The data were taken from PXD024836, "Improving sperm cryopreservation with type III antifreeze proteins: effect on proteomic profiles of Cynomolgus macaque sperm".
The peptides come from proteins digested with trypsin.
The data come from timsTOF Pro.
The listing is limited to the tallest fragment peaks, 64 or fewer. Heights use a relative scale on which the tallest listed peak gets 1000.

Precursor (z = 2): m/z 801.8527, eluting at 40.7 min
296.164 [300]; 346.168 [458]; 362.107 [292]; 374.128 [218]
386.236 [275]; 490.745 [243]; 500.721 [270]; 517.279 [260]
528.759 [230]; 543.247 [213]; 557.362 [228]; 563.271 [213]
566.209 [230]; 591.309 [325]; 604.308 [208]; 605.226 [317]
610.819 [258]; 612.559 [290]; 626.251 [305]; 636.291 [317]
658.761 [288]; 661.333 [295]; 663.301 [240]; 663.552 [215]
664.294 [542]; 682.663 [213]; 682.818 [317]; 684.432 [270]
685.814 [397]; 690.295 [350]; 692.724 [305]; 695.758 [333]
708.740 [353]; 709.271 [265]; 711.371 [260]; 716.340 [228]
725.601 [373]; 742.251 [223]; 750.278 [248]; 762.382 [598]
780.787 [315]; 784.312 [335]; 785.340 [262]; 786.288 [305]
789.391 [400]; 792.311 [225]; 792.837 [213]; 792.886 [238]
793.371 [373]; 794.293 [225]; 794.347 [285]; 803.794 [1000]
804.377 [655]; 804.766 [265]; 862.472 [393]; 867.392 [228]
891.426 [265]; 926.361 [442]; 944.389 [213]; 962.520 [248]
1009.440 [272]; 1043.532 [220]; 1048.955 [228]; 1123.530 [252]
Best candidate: EFGM(ox)C(cam)TVTC(cam)GIGVR
Confidence: 0.45
Measured neutral mass: 1601.691 Da
Peaks accounted for: y6 = 661.33, b6 = 742.25, y7 = 762.38, p-18(2+) = 792.84, y9 = 962.52